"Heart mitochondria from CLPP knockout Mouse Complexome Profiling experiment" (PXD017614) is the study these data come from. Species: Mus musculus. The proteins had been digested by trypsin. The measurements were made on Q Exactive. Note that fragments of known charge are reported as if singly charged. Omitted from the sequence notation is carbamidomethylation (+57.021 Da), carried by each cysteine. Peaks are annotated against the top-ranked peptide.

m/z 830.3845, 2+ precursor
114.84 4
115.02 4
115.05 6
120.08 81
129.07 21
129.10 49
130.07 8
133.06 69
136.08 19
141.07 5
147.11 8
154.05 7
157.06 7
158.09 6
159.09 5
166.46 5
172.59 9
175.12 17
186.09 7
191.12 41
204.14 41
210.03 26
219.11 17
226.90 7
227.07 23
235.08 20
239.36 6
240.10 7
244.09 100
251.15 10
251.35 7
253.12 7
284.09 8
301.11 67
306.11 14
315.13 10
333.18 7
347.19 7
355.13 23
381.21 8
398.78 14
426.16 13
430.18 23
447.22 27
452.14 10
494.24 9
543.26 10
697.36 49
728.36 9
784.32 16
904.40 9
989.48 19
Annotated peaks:
- y1 +K, 147.11
- y2 +G, 204.14
- y3 +E, 333.18
- y4 +N, 447.22
- y6 +HI, 697.36
- y8 +YE, 989.48
- b2 +DQ, 244.09
- b3 +G, 301.11
- y1-H2O, 129.10
- y9-NH3++, 543.26
- b2-NH3, 227.07
- b3-NH3, 284.09
- b4-NH3, 355.13
- int(GADA), 315.13
- int(YEH), 430.18
- int(EHIN), 494.24
- immonium Y, 136.08
Best hit: DQGADAIYEHINEGK (prob. 0.99)
Modifications: none
Formula: C70H106N20O27
Calculated monoisotopic mass: 1658.7536 Da
Intensity explained: 49%
Organism: Mus musculus
Neutral mass: 1658.754 Da
Peptide ends: one end was not made by the enzyme
Order not shown by the fragments: D1-Q2, A4-I7, Y8-E9, H10-I11